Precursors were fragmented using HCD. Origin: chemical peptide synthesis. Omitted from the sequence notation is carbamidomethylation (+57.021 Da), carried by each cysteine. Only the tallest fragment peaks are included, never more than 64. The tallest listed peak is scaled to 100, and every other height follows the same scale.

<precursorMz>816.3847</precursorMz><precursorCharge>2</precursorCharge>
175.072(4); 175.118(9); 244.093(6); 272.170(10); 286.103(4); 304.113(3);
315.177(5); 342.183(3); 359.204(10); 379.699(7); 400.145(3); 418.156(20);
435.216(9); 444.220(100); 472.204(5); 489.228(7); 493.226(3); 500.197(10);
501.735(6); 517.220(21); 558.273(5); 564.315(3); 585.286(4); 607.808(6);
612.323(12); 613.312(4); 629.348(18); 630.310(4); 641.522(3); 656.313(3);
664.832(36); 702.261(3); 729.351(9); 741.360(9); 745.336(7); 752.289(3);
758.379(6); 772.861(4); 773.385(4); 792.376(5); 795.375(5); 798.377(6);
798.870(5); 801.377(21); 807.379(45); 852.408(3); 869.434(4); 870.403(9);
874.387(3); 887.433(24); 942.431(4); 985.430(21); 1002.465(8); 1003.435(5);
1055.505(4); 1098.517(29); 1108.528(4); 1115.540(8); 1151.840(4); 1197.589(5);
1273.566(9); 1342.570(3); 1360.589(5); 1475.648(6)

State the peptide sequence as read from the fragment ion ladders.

The precursor appears at m/z 816.3847 with charge 2+; its neutral mass is 1630.755 Da.

y series, C-terminal residue first, counted from water plus a proton (19.018):
y1 175.118: +156.100 = R
y2 272.170: +97.052 = P
y3 359.204: +87.034 = S
y? 629.348: +270.144 = a gap that could be N + R
y? 758.379: +129.031 = E
y? 887.433: +129.054 = E
y? 1002.465: +115.032 = D
y? 1115.540: +113.075 = L/I
Taking the last y ion from MH+ leaves 516.22 = residues left unassigned

b ladder as read from the N-terminus, with a proton (1.007) as the base:
b2 175.072: +174.065 = tentatively S + S
b3 304.113: +129.041 = E
b4 418.156: +114.043 = N
b5 517.220: +99.064 = V
b6 630.310: +113.090 = L/I
b7 745.336: +115.026 = D
b8 874.387: +129.051 = E
b9 1003.435: +129.048 = E
b? 1273.566: +270.131 = a gap that could be N + R
b? 1360.589: +87.023 = S
From the last b ion to the whole peptide (MH+ - H2O): 253.16 = a gap that could be P + R

The steps fix {174.065}ENVLDEE{270.131}SPR, where a mass stands for residues that they leave open. L is written for L/I.

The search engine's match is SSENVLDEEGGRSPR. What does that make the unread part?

- SS: calculated 174.064, observed 174.065
- GGR: calculated 270.144, observed 270.131
The whole peptide comes to 1630.755 Da, against 1630.755 measured.

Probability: 99%
Fragment matches: b2 = 175.072, y1 = 175.118, int(EN) = 244.093, y2 = 272.170, b3-H2O = 286.103, b3 = 304.113, y3-NH3 = 342.183, y3 = 359.204, y7^2 = 379.699, b4-H2O = 400.145, b4 = 418.156, y8-H2O^2 = 435.216, y8^2 = 444.220, a5 = 489.228, y9-NH3^2 = 493.226, b5-NH3 = 500.197, y9^2 = 501.735, b5 = 517.220, y10^2 = 558.273, y11^2 = 607.808, y6-NH3 = 612.323, y6 = 629.348, b6 = 630.310, y12-NH3^2 = 656.313, y12^2 = 664.832, y13^2 = 729.351, y7-NH3 = 741.360, b7 = 745.336, y7 = 758.379, y14^2 = 772.861, precursor-H2O^2 = 807.379, y8-H2O = 869.434, y8-NH3 = 870.403, b8 = 874.387, y8 = 887.433, y9 = 1002.465, b9 = 1003.435, y10-NH3 = 1098.517, y10 = 1115.540, y11-NH3 = 1197.589, b12 = 1273.566, b13-H2O = 1342.570, b13 = 1360.589